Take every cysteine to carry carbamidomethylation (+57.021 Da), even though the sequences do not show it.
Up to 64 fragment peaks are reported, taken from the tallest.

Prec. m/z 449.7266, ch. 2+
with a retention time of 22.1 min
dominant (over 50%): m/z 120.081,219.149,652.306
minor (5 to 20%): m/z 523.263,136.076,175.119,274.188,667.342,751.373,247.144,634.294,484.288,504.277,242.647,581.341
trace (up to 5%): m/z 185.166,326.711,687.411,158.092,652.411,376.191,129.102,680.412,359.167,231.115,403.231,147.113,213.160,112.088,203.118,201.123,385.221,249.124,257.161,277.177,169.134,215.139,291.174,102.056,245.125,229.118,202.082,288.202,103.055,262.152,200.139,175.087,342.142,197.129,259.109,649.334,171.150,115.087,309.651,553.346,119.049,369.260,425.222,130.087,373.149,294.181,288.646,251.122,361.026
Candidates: {"FVEFNSR": 0.99}
Formula: C41H59N11O12; Theoretical neutral mass: 897.4345 Da; Error: +4.6 ppm; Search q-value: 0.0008; Species: Salmo salar; Order not fixed by the main ion series: F4-N5
Assigned peaks: 102.056 is imm(E); 112.088 is imm(R-17); 120.081 is imm(F); 158.092 is y1-17; 175.119 is y1; 201.123 is internal VE-28; 202.082 is internal NS; 219.149 is a2; 229.118 is internal VE; 245.125 is y2-17; 247.144 is b2; 262.152 is y2; 359.167 is y3-17; 376.191 is b3; 634.294 is y5-18; 652.306 is y5; 751.373 is y6

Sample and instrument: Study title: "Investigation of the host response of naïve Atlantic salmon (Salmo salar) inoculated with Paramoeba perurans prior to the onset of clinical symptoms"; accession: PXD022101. The sample was sourced from Salmo salar. Conditions of this sample: material: blood serum. Digestion was done with trypsin. Fragmentation was carried out by HCD, with Q Exactive as the instrument.